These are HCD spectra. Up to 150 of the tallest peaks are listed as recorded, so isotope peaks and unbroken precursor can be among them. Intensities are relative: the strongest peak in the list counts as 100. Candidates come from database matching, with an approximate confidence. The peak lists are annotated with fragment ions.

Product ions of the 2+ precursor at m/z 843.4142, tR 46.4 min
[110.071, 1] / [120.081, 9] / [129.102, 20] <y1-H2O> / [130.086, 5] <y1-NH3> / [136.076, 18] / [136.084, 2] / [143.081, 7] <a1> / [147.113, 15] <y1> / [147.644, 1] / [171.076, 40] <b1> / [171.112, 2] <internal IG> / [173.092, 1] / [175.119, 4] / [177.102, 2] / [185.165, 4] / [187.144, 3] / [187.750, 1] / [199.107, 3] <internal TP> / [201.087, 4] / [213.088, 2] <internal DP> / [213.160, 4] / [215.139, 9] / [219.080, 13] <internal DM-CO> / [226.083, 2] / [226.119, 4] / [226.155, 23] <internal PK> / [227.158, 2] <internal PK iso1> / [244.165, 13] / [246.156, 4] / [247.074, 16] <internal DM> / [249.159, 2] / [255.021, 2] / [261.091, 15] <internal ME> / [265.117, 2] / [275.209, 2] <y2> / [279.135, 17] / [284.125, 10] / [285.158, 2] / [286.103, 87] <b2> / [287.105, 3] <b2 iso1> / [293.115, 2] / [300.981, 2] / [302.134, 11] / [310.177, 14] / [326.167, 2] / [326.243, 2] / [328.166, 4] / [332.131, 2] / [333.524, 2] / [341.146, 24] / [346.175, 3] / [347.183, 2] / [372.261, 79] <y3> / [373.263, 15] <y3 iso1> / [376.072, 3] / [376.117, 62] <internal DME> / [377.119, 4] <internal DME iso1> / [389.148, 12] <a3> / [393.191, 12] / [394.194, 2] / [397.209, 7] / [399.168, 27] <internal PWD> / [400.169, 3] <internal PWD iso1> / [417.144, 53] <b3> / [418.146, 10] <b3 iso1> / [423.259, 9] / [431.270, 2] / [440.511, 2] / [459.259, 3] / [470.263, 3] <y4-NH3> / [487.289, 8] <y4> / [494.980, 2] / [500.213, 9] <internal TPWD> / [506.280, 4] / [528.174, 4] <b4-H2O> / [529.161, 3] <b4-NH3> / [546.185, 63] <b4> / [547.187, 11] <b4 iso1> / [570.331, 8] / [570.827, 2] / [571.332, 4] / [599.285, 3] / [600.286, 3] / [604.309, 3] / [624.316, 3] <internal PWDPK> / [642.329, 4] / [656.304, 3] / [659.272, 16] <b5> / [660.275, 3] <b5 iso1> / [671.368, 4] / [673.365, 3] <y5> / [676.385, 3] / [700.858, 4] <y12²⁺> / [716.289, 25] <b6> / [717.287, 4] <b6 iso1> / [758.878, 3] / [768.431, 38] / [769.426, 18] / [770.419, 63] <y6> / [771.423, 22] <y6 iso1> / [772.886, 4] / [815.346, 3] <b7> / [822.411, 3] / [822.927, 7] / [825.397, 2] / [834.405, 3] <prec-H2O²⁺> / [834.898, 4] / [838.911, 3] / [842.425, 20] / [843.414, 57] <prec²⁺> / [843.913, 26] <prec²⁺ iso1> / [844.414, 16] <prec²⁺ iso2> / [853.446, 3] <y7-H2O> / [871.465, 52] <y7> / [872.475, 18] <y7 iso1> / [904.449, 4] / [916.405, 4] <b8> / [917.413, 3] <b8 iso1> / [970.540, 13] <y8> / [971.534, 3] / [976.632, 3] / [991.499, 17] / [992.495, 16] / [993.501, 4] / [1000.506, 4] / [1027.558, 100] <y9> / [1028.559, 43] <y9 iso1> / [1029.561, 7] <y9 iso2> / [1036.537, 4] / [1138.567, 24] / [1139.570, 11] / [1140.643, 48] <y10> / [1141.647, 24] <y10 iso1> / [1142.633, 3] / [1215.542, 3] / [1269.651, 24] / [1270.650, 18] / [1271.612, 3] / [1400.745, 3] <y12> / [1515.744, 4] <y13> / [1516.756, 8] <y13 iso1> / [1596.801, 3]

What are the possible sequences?
[+42.0106]-QDMEIGVTPWDPKK [99%]

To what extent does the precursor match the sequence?
From the calculated m/z, 843.4138, an error of +0.5 ppm follows.

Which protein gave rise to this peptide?
G protein-activated inward rectifier potassium channel 4 (KCNJ5, P48544), residues 11 to 24.

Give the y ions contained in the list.
y1, y2, y3, y4, y5, y6, y7, y8, y9, y10, y12 and y13.

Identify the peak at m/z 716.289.
m/z 716.289 is due to b6, that is, the first 6 residues (QDMEIG), charge 1+.